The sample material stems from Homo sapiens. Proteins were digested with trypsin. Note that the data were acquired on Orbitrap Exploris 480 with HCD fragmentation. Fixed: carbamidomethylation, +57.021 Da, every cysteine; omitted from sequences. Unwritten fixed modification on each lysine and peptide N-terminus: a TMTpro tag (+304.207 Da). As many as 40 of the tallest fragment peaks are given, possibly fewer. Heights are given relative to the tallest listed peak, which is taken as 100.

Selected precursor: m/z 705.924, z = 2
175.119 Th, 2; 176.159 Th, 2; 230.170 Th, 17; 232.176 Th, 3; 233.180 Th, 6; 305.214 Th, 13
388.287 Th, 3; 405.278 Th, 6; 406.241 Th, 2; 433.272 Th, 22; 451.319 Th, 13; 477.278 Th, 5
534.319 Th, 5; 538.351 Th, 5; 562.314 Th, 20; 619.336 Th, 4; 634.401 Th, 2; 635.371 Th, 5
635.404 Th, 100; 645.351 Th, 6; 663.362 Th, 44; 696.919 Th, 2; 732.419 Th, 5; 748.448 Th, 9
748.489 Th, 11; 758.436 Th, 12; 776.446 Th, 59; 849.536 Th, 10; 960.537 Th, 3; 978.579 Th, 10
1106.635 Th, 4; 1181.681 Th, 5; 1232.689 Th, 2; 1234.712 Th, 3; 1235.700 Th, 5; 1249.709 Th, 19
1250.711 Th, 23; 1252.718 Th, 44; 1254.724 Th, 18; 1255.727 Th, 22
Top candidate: QETLPSK (confident)
Formula: C50[13C]14H109N11[15N]4O19
Calculated monoisotopic mass: 1409.8375 Da
Bond coverage: 6 of 6
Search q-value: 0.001
Protein match: Osteopontin (SPP1, P10451)
Protein positions: 71-77
Protein's organism: Homo sapiens
Annotation: 451.32 -> y1 | 538.35 -> y2 | 635.40 -> y3 | 748.49 -> y4 | 849.54 -> y5 | 978.58 -> y6 | 433.27 -> b1 | 562.31 -> b2 | 663.36 -> b3 | 776.45 -> b4 | 960.54 -> b6 | 645.35 -> b3-H2O | 758.44 -> b4-H2O | 405.28 -> a1 | 534.32 -> a2 | 635.37 -> a3 | 748.45 -> a4 | 696.92 -> precursor-H2O^2 | 305.21 -> intact tag